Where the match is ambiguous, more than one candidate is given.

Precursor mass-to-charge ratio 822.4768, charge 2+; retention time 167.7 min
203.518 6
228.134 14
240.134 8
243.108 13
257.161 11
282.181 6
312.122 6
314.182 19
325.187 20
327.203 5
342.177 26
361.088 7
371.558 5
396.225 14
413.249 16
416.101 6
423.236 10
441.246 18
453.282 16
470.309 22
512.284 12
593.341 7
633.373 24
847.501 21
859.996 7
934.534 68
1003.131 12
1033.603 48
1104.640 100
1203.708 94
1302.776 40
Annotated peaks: y4 = 470.309, y5 = 633.373, y7 = 847.501, y8 = 934.534, y9 = 1033.603, y10 = 1104.640, y11 = 1203.708, y12 = 1302.776, b5 = 342.177, b6 = 441.246, y2-NH3 = 257.161, y4-NH3 = 453.282, b6-H2O = 423.236, b8-H2O = 593.341, a5 = 314.182, a6 = 413.249, internal-VGA = 228.134, internal-VGAV = 327.203
Best candidate: GGVGAVVAVSTLYPVVR
P(correct): 99%
Calculated monoisotopic mass: 1642.9406 Da | Intensity explained: 82% | Cleavages seen: 8 of 16 | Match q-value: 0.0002 | Protein match: Cytochrome b6-f complex iron-sulfur subunit (petC, Q9F722) | Protein's organism: Chlorobaculum tepidum | Measured neutral mass: 1642.939 Da | Specificity: one end was not made by the enzyme

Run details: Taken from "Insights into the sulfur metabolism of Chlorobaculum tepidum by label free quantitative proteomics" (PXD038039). Source organism: Chlorobaculum tepidum TLS. Sample conditions: material: whole cell lysate; time: 40 hours post incubation. The proteins underwent trypsin digestion. Fragmented by HCD.